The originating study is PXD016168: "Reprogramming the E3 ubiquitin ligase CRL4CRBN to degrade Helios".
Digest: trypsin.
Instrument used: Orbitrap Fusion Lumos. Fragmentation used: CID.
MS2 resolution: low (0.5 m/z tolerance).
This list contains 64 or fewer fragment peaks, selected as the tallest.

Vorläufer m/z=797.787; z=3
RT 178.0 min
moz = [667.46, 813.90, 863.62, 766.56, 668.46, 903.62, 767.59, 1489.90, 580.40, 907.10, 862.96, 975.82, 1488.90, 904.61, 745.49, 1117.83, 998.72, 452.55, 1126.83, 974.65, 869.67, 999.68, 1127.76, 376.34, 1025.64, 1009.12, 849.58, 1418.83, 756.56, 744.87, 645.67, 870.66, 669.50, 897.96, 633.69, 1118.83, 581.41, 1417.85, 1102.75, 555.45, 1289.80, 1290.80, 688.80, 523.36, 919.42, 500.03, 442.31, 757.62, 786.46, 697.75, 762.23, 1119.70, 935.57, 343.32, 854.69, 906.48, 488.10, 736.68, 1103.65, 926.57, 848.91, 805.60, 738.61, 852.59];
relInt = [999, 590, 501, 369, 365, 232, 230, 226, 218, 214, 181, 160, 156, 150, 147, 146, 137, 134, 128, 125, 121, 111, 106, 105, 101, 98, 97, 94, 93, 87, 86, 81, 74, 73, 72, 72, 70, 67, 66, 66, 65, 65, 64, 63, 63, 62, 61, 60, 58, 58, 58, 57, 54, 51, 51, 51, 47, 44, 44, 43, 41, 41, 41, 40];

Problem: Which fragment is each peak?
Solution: 667.46 = y4, 813.90 = b12^2, 766.56 = y5, 668.46 = y4+i, 903.62 = y6, 767.59 = y5+i, 580.40 = y3, 862.96 = b13^2, 975.82 = y15^2, 1488.90 = b11, 904.61 = y6+i, 998.72 = b7, 452.55 = y6^2, 1126.83 = b8, 974.65 = y7, 869.67 = b6, 999.68 = b7+i, 1127.76 = b8+i, 376.34 = y1, 756.56 = b5, 744.87 = b11^2, 645.67 = b9^2, 870.66 = b6+i, 633.69 = y9^2, 581.41 = y3+i, 1417.85 = b10, 1102.75 = y8, 555.45 = b3, 1289.80 = b9, 1290.80 = b9+i, 523.36 = y2, 442.31 = b2, 697.75 = y10^2, 762.23 = y11^2, 343.32 = b1, 906.48 = b14^2, 488.10 = y7^2, 1103.65 = y8+i, 738.61 = b5-H2O, 852.59 = b6-NH3

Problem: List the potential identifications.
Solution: (tmt)-IVLNSIEQYQAHVSGFK(tmt)
Estimated confidence: high
Could also be: -

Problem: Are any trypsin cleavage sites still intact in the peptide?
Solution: The peptide contains none.

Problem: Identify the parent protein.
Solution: Zinc finger protein 346 (ZNF346, Q9UL40), residues 246 to 262.

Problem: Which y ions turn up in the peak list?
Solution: y1, y2, y3, y4, y5, y6, y7, y8, y9, y10, y11 and y15.

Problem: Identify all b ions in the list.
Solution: b1, b2, b3, b5, b6, b7, b8, b9, b10, b11, b12, b13 and b14.